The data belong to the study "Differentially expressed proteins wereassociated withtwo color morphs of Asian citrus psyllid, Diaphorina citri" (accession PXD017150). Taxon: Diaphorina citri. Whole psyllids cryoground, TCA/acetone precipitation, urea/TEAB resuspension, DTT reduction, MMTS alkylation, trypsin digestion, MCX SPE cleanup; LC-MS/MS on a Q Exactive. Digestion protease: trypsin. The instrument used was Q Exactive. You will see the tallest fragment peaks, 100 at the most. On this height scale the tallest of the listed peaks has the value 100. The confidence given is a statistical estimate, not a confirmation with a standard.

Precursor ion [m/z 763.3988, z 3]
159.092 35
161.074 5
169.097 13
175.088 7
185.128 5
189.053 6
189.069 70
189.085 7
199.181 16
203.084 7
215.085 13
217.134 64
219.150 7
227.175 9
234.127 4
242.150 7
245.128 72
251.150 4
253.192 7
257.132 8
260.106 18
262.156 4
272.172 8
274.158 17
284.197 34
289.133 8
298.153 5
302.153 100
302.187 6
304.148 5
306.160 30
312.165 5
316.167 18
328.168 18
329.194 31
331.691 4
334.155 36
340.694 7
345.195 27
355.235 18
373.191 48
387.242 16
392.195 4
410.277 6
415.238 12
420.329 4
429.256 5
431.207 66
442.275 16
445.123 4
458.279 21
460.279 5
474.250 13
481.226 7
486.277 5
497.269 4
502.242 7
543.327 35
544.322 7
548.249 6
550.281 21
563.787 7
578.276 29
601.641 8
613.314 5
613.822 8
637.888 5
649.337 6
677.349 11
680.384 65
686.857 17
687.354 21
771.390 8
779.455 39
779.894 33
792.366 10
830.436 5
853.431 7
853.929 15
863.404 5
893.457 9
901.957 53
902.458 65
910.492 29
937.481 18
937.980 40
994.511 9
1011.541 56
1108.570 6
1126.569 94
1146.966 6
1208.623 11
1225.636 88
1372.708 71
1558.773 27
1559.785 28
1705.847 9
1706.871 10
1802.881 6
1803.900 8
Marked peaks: {"272.172": "y2+", "329.194": "y3+", "442.275": "y4+", "543.327": "y5+", "680.384": "y6+", "340.694": "y6++", "779.455": "y7+", "910.492": "y8+", "1011.541": "y9+", "1126.569": "y10+", "563.787": "y10++", "1225.636": "y11+", "613.314": "y11++", "1372.708": "y12+", "686.857": "y12++", "1558.773": "y13+", "779.894": "y13++", "1705.847": "y14+", "853.431": "y14++", "901.957": "y15++", "937.481": "y16++", "189.069": "b2+", "302.153": "b3+", "415.238": "b4+", "486.277": "b5+", "312.165": "y3-NH3+", "331.691": "y6-H2O++", "893.457": "y8-NH3+", "994.511": "y9-NH3+", "497.269": "y9-H2O++", "1108.570": "y10-H2O+", "1208.623": "y11-NH3+", "771.390": "y13-NH3++", "161.074": "a2+", "274.158": "a3+", "387.242": "a4+", "458.279": "a5+", "169.097": "int AP", "185.128": "int IA", "199.181": "int II-CO", "217.134": "int PF-CO", "227.175": "int II", "245.128": "int PF", "284.197": "int GII", "306.160": "int FW-CO", "316.167": "int APF", "334.155": "int FW", "355.235": "int GIIA", "431.207": "int PFW", "481.226": "int FWF", "502.242": "int APFW", "548.249": "int WFVD", "578.276": "int PFWF", "677.349": "int PFWFV", "159.092": "W immonium", "687.354": "y12++ iso1", "902.458": "y15++ iso1", "1559.785": "y13+ iso1"}
Interpretation: MGIIAPFWFVDTMVHTLGPR, probability 0.99
Modified residues: none; Formula: C108H162N26O25S2; Calculated mass: 2287.1646 Da; Precursor error: +4.4 ppm; Intensity explained: 79%; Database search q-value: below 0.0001; Source protein: Enoyl-CoA delta isomerase 1, mitochondrial-like (LOC103517453, A0A3Q0JA17); Taxon: Diaphorina citri; Order not fixed by the main ion series: M1-G2, P19-R20